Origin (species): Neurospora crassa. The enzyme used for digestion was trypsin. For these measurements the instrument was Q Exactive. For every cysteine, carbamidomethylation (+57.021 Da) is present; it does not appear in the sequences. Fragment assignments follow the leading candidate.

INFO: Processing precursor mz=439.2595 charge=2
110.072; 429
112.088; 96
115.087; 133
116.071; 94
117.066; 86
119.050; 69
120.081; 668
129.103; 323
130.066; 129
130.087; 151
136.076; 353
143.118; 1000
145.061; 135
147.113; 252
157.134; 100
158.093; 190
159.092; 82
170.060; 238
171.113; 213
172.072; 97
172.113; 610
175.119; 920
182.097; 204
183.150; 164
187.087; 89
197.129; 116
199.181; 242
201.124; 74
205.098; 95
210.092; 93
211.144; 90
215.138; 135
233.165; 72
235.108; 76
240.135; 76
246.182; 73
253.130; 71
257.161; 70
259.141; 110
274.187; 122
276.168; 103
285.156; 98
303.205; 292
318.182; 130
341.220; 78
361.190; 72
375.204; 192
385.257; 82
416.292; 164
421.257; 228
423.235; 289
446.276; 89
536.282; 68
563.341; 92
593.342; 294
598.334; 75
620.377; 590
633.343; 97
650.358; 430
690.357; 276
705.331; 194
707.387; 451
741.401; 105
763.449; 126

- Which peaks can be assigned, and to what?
  a2	117.07
F immonium	120.08
y1-H2O	129.10
y1-NH3	130.09
b2	145.06
y1	147.11
b3-H2O	240.14
y2	246.18
y3	303.21
y4	416.29
y6	620.38

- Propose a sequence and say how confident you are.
  SGIGFIGVK [0.99]

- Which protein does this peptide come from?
  Exonuclease (NCU02961, Q7SH08), residues 708 to 716.

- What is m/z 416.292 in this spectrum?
  Identity of m/z 416.292: y4 - the last 4 residues (IGVK), charge 1+.

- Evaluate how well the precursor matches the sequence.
  m/z (calc) = 439.2607; error = -2.8 ppm.

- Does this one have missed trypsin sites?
  Zero missed sites.